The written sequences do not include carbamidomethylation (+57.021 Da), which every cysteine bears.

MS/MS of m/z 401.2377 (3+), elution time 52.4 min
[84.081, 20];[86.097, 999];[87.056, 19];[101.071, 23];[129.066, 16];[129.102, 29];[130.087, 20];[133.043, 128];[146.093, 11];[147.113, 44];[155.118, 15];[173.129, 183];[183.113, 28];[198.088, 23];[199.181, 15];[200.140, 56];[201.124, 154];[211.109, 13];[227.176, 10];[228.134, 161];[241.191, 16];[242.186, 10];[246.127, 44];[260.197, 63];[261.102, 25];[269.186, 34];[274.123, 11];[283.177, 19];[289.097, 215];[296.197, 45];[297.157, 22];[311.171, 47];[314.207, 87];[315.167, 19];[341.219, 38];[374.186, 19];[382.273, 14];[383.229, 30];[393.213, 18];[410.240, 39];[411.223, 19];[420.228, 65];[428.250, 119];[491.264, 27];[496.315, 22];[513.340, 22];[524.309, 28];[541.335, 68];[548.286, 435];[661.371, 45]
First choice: SLLNIIGACIK 0.99
Formula: C53H96N14O15S
Theoretical neutral mass: 1200.6900 Da
Precursor mass error: +1.0 ppm
Explained intensity: 90%
Cleavages seen: 9 of 10
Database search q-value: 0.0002
Protein's organism: Anaerostipes caccae
Precursor neutral mass: 1200.691 Da
Fragment assignments: 86.097 (immonium L/I), 548.286 (y5), 289.097 (int GAC), 173.129 (a2), 228.134 (int LN), 201.124 (b2), 133.043 (immonium C(cam)), 428.250 (b4), 314.207 (b3), 541.335 (b5), 420.228 (y3), 260.197 (y2), 200.140 (int LN-CO), 661.371 (y6), 296.197 (b3-H2O), 147.113 (y1), 246.127 (int CI-CO), 410.240 (b4-H2O), 341.219 (int LLN), 129.102 (y1-H2O), 524.309 (b5-NH3), 183.113 (b2-H2O), 491.264 (y4), 101.071 (int GA-CO), 513.340 (a5), 84.081 (immonium K-NH3), 130.087 (y1-NH3), 87.056 (immonium N), 411.223 (b4-NH3), 129.066 (int GA), 199.181 (int LL-CO), 274.123 (int CI), 242.186 (y2-H2O), 227.176 (int LL)

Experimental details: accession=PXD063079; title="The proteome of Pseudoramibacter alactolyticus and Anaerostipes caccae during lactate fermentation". Species in the dataset: Anaerostipes caccae and Pseudoramibacter alactolyticus. The protein sample was treated with trypsin for digestion. Precursors were fragmented using HCD; instrument: Q Exactive.